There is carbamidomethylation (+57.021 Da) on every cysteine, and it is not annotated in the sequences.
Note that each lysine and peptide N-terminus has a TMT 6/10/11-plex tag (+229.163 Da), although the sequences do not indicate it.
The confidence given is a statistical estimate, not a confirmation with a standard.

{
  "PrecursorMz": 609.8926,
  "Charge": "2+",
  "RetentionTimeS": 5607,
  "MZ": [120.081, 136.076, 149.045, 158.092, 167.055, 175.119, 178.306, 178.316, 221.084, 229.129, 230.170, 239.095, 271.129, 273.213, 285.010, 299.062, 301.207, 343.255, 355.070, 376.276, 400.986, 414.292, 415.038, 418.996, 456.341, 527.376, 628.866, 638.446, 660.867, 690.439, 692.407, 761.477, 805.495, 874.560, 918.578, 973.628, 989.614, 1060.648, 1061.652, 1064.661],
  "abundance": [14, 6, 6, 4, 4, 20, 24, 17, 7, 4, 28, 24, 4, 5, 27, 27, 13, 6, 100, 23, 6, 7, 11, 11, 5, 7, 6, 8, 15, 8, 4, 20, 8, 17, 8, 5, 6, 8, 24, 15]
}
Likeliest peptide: AILYALVAR, probability 0.99
Modifications: only the fixed ones
Elemental formula: C55[13C]4H100N13[15N]O13
Theoretical neutral mass: 1217.7699 Da
Matched intensity: 30%
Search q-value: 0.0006
Protein match: Vesicle-associated membrane protein 711 (VAMP711, O49377)
Location: 2-10
Protein's organism: Arabidopsis thaliana
Measured neutral mass: 1217.771 Da
Peak identities: y1 +R (175.119) | y6 (692.407) | y7 +L (805.495) | y8 +I (918.578) | b1 +A (301.207) | b2 +I (414.292) | b3 +L (527.376) | b4 +Y (690.439) | b5 +A (761.477) | b6 +L (874.560) | b7 +V (973.628) | y1-NH3 (158.092) | y2-NH3 (229.129) | a1 (273.213) | Y immonium (136.076) | whole tag (230.170)

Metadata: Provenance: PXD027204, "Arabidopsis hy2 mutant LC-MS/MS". Organism of origin: Arabidopsis thaliana. Experimental condition: strain: Col-4; material: seedlings; genotype: wild type; medium: half-strength Murashige and Skoog, 1% sucrose, agar; fraction: 5. Digested with trypsin. Fragment spectra were generated by HCD and measured on Orbitrap Fusion Lumos.